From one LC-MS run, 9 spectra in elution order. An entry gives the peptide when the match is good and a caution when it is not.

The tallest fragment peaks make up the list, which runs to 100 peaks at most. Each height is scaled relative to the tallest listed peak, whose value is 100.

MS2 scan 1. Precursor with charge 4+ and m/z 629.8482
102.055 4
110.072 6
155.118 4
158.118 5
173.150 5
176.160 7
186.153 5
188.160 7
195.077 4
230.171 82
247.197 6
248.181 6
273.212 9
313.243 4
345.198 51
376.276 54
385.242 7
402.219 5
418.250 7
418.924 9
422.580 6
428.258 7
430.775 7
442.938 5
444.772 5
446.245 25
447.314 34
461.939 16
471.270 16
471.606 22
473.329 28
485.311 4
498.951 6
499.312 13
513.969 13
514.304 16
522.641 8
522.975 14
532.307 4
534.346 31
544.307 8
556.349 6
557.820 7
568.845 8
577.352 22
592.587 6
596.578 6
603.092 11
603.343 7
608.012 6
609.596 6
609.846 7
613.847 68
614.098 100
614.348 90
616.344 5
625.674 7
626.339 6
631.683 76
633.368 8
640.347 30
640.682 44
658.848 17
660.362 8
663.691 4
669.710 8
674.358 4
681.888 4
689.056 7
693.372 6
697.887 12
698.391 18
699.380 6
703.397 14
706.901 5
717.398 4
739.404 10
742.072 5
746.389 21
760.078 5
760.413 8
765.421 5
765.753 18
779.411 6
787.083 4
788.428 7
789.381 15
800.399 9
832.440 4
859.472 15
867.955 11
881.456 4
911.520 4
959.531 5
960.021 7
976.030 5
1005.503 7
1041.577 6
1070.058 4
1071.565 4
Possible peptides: {"[TMT6plex]-DTPPK[TMT6plex]REEM[Oxidation]VLD[Dehydrated]DSAK[TMT6plex]": "45%", "[TMT6plex]-DTPPK[TMT6plex]REEM[Oxidation]VLDD[Dehydrated]SAK[TMT6plex]": "45%"}
Same sequence; the site is what is uncertain.
Interpreted peaks for the first candidate:
376.276	y1
447.314	y2
534.346	y3
746.389	y5
859.472	y6
345.198	b1
446.245	b2
640.347	b4
499.312	b5++
385.242	b6+++
428.258	b7+++
471.270	b8+++
1041.577	y8-CH4SO
568.845	b6-NH3++
633.368	b7-NH3++
697.887	b8-NH3++
418.250	a2
613.847	parent-CH4SO++++
102.055	Imm-E
230.171	cleaved tag
471.606	b8+++ iso1
614.098	parent-CH4SO++++ iso1
614.348	parent-CH4SO++++ iso2
698.391	b8-NH3++ iso1

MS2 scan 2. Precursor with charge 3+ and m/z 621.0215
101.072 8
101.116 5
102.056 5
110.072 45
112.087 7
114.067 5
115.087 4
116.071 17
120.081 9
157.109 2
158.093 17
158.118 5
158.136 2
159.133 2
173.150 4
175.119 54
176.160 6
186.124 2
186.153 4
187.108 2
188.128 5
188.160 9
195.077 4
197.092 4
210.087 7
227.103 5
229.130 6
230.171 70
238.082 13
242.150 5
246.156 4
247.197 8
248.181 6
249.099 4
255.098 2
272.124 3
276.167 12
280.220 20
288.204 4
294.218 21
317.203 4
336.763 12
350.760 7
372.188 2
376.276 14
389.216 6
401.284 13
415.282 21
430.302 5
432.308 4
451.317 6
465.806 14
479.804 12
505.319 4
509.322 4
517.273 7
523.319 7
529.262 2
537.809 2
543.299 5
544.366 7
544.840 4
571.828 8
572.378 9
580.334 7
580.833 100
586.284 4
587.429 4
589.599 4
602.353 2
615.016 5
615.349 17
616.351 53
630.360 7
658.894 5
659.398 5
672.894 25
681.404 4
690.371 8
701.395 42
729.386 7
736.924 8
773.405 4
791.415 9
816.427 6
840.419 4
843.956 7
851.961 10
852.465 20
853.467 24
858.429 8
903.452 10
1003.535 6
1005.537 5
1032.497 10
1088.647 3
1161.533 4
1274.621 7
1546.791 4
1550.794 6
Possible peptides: {"[TMT6plex]-K[TMT6plex]LEESDALQE[Methyl]AR": "90%"}
Matched intensity: 54% | Bonds covered: 11 of 11
Interpreted peaks:
175.119	y1
246.156	y2
389.216	y3
517.273	y4
630.360	y5
701.395	y6
816.427	y7
903.452	y8
1032.497	y9
1161.533	y10
1274.621	y11
587.429	b1
294.218	b1++
350.760	b2++
415.282	b3++
479.804	b4++
523.319	b5++
580.833	b6++
616.351	b7++
672.894	b8++
736.924	b9++
157.109	y1-H2O
158.093	y1-NH3
229.130	y2-NH3
372.188	y3-NH3
571.828	b6-H2O++
615.016	parent-H2O+++
615.349	parent-NH3+++
242.150	internal LQ
272.124	internal QE[Methyl]
101.072	Imm-Q
102.056	Imm-E
112.087	Imm-R-NH3
230.171	cleaved tag

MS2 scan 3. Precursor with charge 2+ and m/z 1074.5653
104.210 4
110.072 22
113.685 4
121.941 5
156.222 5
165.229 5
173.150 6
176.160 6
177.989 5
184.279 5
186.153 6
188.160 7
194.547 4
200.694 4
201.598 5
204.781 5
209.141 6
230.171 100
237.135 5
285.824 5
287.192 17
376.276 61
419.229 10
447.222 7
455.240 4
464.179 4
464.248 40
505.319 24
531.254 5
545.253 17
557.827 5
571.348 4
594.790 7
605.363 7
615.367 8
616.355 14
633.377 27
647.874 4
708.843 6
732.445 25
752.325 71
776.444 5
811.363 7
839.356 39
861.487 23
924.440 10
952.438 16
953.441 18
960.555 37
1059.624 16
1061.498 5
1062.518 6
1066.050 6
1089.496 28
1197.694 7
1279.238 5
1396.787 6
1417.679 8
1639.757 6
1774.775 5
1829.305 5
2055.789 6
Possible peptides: {"[TMT6plex]-GC[Carbamidomethyl]W[Trp->Kynurenin]DSIHVVEVQEK[TMT6plex]": "90%"}
Matched intensity: 76% | Bonds covered: 12 of 13
Interpreted peaks:
376.276	y1
505.319	y2
633.377	y3
732.445	y4
861.487	y5
960.555	y6
1059.624	y7
1396.787	y10
287.192	b1
447.222	b2
752.325	b4
839.356	b5
952.438	b6
1089.496	b7
545.253	b7++
594.790	b8++
708.843	b10++
615.367	y3-H2O
616.355	y3-NH3
419.229	a2
811.363	a5
924.440	a6
1061.498	a7
1066.050	parent-NH3++
209.141	internal HV-CO
237.135	internal HV
110.072	Imm-H
230.171	cleaved tag
953.441	b6 iso1

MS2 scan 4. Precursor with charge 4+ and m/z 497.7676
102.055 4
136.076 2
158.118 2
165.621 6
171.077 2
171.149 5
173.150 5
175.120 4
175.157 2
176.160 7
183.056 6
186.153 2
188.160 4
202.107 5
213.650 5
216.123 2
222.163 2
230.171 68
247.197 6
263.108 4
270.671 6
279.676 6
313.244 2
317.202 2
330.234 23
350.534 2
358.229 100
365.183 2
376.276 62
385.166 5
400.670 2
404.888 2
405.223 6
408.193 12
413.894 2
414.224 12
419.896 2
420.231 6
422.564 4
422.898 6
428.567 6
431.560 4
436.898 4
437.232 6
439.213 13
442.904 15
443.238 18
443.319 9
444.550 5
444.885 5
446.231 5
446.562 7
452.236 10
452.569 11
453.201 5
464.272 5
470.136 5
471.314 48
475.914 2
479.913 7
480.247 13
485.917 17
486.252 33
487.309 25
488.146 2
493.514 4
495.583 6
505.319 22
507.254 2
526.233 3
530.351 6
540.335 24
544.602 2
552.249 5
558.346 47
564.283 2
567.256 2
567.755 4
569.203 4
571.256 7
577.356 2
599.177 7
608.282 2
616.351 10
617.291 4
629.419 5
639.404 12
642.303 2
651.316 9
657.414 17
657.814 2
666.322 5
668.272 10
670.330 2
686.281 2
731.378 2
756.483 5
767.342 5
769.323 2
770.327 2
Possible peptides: {"[TMT6plex]-QLSVVVPSYNEEK[TMT6plex] and a calcium ion in place of two protons (+37.947 Da), position not fixed by the fragments": "90%"}
Interpreted peaks:
376.276	y1
505.319	y2
567.256	y7++
666.322	y9++
358.229	b1
471.314	b2
558.346	b3
657.414	b4
756.483	b5
487.309	y2-H2O
769.323	y4-NH3
385.166	y4-NH3++
657.814	y9-NH3++
540.335	b3-H2O
639.404	b4-H2O
330.234	a1
443.319	a2
530.351	a3
629.419	a4
493.514	parent-NH3++++
102.055	Imm-E
136.076	Imm-Y
230.171	cleaved tag

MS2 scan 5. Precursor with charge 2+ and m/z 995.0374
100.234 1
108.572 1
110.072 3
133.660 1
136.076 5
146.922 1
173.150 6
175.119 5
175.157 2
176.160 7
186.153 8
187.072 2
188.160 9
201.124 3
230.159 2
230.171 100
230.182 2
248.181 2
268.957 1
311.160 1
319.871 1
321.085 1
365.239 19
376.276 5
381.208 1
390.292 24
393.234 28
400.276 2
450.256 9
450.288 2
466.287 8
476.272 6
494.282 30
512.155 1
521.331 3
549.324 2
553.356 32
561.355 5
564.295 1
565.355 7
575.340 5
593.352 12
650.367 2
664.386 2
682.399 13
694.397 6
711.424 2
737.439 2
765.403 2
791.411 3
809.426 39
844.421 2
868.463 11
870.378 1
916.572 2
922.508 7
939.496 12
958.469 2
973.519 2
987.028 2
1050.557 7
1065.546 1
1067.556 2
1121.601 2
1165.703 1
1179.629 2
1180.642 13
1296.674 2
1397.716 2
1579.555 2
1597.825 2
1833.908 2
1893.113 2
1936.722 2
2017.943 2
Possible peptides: {"[TMT6plex]-YTVTDLQAGEE[Methyl]YK[TMT6plex]": "35%"}
Interpreted peaks:
376.276	y1
682.399	y3
868.463	y5
939.496	y6
1067.556	y7
1180.642	y8
393.234	b1
494.282	b2
593.352	b3
694.397	b4
809.426	b5
922.508	b6
1121.601	b8
521.331	y2-H2O
664.386	y3-H2O
476.272	b2-H2O
575.340	b3-H2O
791.411	b5-H2O
365.239	a1
466.287	a2
565.355	a3
187.072	internal GE
201.124	internal TV
136.076	Imm-Y
230.171	cleaved tag

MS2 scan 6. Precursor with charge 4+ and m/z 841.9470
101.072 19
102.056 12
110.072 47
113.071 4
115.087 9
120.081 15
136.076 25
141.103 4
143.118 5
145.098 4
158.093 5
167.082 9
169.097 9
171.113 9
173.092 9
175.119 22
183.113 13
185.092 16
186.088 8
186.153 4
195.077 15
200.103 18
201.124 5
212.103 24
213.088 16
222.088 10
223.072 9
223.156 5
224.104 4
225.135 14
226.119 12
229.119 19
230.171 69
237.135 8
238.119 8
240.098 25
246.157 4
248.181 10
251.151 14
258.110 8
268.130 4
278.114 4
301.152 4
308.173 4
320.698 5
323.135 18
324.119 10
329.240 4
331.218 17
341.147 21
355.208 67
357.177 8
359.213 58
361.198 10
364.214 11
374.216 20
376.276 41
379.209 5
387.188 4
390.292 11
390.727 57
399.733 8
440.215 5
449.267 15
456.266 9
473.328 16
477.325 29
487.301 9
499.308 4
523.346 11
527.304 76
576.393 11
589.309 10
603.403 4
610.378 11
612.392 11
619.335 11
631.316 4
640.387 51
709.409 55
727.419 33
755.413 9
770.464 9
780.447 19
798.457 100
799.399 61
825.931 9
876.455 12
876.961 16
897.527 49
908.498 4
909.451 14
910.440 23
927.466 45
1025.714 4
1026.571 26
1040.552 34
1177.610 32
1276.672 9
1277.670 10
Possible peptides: {"[TMT6plex]-EPAISAVEQTAQ[Deamidated]RTTTTAVHIQPAQEQAR selected as M+2": "45%", "[TMT6plex]-EPAISAVEQ[Deamidated]TAQRTTTTAVHIQPAQEQAR selected as M+2": "35%", "[TMT6plex]-EPAISAVEQTAQRTTTTAVHIQPAQEQAR selected as M+3": "10%"}
A deamidated peptide is hard to tell from a heavier isotope of the unmodified one.
Interpreted peaks for the first candidate:
175.119	y1
246.157	y2
374.216	y3
631.316	y5
927.466	y8
1040.552	y9
1177.610	y10
589.309	y10++
1276.672	y11
825.931	y15++
876.455	y16++
359.213	b1
456.266	b2
527.304	b3
640.387	b4
727.419	b5
798.457	b6
897.527	b7
1026.571	b8
158.093	y1-NH3
909.451	y8-H2O
910.440	y8-NH3
709.409	b5-H2O
780.447	b6-H2O
331.218	a1
499.308	a3
612.392	a4
770.464	a6
141.103	internal PA-CO
143.118	internal AV-CO
145.098	internal TA-CO
169.097	internal PA
171.113	internal AV
173.092	internal TA
183.113	internal IS-H2O
200.103	internal AQ
201.124	internal IS
223.156	internal HI-CO
226.119	internal QP
229.119	internal VE
237.135	internal VH
240.098	internal EQ-H2O
251.151	internal HI
258.110	internal EQ
301.152	internal QTA
308.173	internal AVH
357.177	internal VEQ
379.209	internal HIQ
387.188	internal SAVE
101.072	Imm-Q
102.056	Imm-E
110.072	Imm-H
230.171	cleaved tag
876.961	y16++ iso1
1277.670	y11 iso1

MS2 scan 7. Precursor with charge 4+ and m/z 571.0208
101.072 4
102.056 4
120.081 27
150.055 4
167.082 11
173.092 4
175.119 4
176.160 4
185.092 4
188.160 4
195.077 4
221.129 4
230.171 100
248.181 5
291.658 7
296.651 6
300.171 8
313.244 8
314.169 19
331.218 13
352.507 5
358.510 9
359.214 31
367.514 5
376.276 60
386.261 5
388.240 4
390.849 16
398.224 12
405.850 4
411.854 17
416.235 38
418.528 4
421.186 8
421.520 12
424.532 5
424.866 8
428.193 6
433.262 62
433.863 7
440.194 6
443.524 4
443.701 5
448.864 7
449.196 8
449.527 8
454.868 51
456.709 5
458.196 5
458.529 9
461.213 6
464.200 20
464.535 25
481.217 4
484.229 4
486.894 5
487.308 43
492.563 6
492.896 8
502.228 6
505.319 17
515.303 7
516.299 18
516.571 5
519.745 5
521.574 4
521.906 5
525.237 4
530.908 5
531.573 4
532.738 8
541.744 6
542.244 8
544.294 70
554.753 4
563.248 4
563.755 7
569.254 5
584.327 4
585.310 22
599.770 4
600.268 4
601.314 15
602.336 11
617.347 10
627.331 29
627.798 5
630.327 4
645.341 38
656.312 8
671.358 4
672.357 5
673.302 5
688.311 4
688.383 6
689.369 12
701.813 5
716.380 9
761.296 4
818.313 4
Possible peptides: no reliable match

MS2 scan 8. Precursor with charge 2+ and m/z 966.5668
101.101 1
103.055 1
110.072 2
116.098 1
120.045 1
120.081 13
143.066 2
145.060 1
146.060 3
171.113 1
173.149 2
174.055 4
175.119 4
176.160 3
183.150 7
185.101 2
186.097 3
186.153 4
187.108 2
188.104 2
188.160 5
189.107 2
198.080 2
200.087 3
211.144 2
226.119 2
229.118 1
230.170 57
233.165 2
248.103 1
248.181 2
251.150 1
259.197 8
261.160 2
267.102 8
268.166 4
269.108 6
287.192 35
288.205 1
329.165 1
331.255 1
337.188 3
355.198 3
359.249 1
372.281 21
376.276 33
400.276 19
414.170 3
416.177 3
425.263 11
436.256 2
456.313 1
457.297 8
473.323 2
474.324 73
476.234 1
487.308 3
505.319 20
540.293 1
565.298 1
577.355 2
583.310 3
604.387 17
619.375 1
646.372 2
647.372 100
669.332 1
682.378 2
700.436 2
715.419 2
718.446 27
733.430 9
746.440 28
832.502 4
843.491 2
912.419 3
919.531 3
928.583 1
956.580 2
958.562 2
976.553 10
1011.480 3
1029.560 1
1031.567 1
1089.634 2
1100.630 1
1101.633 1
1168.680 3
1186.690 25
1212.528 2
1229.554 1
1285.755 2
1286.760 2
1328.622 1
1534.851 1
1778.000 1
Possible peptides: {"[TMT6plex]-GIGW[Trp->Kynurenin]VPIGSVEVEK[TMT6plex]": "90%"}
Matched intensity: 69% | Bonds covered: 13 of 13
Interpreted peaks:
376.276	y1
505.319	y2
604.387	y3
733.430	y4
832.502	y5
919.531	y6
976.553	y7
1089.634	y8
1186.690	y9
1285.755	y10
287.192	b1
400.276	b2
457.297	b3
647.372	b4
746.440	b5
843.491	b6
956.580	b7
1100.630	b9
359.249	y1-NH3
487.308	y2-H2O
715.419	y4-H2O
1168.680	y9-H2O
259.197	a1
372.281	a2
619.375	a4
718.446	a5
928.583	a7
145.060	internal GS
171.113	internal IG
183.150	internal PI-CO
187.108	internal SV
211.144	internal PI
229.118	internal VE
248.103	internal GW[Trp->Kynurenin]
268.166	internal PIG
355.198	internal PIGS
583.310	internal PIGSVE
230.170	cleaved tag
1101.633	b9 iso1
1286.760	y10 iso1

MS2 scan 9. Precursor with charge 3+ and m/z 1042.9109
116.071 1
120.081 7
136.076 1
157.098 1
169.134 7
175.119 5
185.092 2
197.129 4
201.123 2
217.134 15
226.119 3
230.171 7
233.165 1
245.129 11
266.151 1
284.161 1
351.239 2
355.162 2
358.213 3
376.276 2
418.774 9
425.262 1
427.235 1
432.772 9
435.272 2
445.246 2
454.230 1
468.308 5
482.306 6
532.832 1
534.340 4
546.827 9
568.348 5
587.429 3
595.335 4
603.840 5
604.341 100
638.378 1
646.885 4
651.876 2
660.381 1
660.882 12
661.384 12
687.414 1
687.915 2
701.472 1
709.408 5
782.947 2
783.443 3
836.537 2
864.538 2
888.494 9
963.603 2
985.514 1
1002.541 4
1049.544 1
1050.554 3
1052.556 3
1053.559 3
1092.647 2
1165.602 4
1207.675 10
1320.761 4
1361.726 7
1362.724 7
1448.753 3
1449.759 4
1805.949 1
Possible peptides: {"[TMT6plex]-K[TMT6plex]NYVEDIPFLSPVYNPQEVFIR selected as M+1": "99%"}
Matched intensity: 86% | Bonds covered: 17 of 21
Interpreted peaks:
175.119	y1
435.272	y3
534.340	y4
888.494	y7
1002.541	y8
1165.602	y9
1361.726	y11
1448.753	y12
1805.949	y15
587.429	b1
701.472	b2
351.239	b2++
864.538	b3
432.772	b3++
963.603	b4
482.306	b4++
1092.647	b5
546.827	b5++
1207.675	b6
604.341	b6++
1320.761	b7
660.882	b7++
709.408	b8++
782.947	b9++
985.514	y8-NH3
595.335	b6-H2O++
651.876	b7-H2O++
836.537	a3
157.098	internal SP-CO
169.134	internal PV-CO
185.092	internal SP
197.129	internal PV
201.123	internal LS
217.134	internal PF-CO
226.119	internal PQ
245.129	internal PF
266.151	internal SPV-H2O
284.161	internal SPV
355.162	internal PQE
358.213	internal IPF
445.246	internal PFLS
454.230	internal PQEV
120.081	Imm-F
136.076	Imm-Y
230.171	cleaved tag
661.384	b7++ iso1
783.443	b9++ iso1
1362.724	y11 iso1
1449.759	y12 iso1

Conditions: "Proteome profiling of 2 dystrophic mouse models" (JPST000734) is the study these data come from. Sample origin: Mus musculus. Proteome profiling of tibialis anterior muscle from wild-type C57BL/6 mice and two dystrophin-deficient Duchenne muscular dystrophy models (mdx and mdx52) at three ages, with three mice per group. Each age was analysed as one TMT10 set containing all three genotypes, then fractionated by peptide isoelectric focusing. The sample: strain: C57BL/6 background; material: tibialis anterior muscle; health: mixed: healthy and Duchenne muscular dystrophy models; time: 80 weeks of age; multiplexed genotypes: wild type, mdx, mdx52 (3 mice each); fraction: IEF fraction 62. Protease: trypsin. Fragment spectra were generated by HCD and measured on Q Exactive.